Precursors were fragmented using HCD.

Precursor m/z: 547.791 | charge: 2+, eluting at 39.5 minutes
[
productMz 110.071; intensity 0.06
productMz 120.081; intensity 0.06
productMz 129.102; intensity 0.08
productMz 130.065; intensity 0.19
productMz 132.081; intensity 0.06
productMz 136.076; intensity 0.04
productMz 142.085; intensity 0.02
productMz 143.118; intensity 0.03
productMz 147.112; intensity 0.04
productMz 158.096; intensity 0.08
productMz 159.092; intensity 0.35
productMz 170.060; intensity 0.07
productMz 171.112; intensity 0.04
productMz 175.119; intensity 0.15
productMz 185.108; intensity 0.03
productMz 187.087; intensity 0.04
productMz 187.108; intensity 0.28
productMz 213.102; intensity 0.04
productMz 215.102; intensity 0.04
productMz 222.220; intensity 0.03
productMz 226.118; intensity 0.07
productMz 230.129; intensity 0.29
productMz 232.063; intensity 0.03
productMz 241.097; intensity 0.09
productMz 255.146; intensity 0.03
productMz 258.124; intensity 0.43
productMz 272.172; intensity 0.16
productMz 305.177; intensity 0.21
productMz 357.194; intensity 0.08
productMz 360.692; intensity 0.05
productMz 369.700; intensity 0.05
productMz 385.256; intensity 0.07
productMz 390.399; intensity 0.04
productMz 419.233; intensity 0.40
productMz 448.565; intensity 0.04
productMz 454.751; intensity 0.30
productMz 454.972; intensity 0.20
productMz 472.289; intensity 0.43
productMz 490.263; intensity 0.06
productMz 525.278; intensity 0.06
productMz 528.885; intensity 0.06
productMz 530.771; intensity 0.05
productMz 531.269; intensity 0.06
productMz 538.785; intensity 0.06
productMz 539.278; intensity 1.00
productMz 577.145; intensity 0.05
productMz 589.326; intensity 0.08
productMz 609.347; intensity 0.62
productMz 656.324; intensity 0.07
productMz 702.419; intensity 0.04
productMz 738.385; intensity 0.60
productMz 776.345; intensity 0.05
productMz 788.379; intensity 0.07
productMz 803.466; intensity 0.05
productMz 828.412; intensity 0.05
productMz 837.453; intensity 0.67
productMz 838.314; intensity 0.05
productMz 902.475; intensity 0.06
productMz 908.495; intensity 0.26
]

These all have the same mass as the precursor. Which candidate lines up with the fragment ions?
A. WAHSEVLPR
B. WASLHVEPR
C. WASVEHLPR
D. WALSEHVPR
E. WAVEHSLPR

E; WAVEHSLPR.

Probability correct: 0.99
Peak labels: 175.12 y1; 272.17 y2; 385.26 y3; 472.29 y4; 609.35 y5; 305.18 y5²⁺; 738.39 y6; 369.70 y6²⁺; 837.45 y7; 419.23 y7²⁺; 908.50 y8; 454.75 y8²⁺; 258.12 b2; 357.19 b3; 255.15 y2-NH3; 360.69 y6-H2O²⁺; 230.13 a2; 538.79 p-H2O²⁺; 539.28 p-NH3²⁺; 143.12 internal AV-CO; 171.11 internal AV; 110.07 Imm-H; 159.09 Imm-W